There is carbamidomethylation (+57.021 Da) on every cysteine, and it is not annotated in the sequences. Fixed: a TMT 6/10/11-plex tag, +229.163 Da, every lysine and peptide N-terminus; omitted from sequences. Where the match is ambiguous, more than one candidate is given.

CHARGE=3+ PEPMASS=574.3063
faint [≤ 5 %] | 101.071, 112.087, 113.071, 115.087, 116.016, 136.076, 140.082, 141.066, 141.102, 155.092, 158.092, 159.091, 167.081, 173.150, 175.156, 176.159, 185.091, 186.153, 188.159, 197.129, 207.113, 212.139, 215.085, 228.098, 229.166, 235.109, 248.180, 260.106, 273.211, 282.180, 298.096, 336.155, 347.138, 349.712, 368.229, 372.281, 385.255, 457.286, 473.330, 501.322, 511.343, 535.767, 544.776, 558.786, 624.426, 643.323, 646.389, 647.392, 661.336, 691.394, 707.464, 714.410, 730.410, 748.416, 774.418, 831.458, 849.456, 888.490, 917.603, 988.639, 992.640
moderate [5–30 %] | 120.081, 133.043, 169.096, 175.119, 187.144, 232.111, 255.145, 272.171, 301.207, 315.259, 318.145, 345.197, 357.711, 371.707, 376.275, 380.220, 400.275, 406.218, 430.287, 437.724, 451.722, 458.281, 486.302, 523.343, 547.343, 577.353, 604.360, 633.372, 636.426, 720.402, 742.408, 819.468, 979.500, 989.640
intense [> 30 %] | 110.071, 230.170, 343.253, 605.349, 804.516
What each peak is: 110.071 [imm(H)], 112.087 [imm(R-NH3)], 120.081 [imm(F)], 133.043 [imm(C(cam))], 158.092 [y1-NH3], 175.119 [y1], 207.113 [int. SF-CO], 230.170 [intact tag], 232.111 [int. CV-CO], 235.109 [int. SF], 255.145 [y2-NH3], 260.106 [int. CV], 272.171 [y2], 298.096 [int. HC], 318.145 [int. SFT-H2O], 336.155 [int. SFT], 345.197 [b1], 347.138 [int. CVS], 368.229 [y3-NH3], 371.707 [b4(2+)], 385.255 [y3], 430.287 [a2], 451.722 [b5(2+)], 458.281 [b2], 486.302 [y4], 535.767 [b7-H2O(2+)], 544.776 [b7(2+)], 558.786 [y9(2+)], 577.353 [a3], 605.349 [b3], 633.372 [y5], 714.410 [a4], 720.402 [y6], 742.408 [b4], 819.468 [y7], 979.500 [y8]
Hits: {"DLFHCVSFTLPR": 0.99}
Mods: only the fixed ones | Formula: C76[13C]4H122N19[15N]O20S | Calculated mass: 1719.8970 Da | Error: +0.1 ppm | Backbone bonds with an ion: 11 of 11 | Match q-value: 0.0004 | Source protein: Alpha-2-macroglobulin (A2M, Q7SIH1) | Taxon: Bos taurus | Neutral mass: 1719.897 Da | Order not shown by the fragments: none

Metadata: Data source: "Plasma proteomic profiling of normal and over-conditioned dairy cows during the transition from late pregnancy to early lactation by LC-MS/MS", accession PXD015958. The specimen is from Bos taurus. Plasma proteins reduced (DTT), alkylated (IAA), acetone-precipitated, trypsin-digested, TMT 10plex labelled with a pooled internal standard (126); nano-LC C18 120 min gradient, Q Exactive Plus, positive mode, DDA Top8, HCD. Proteolysis was carried out with trypsin. MS instrument: Q Exactive Plus.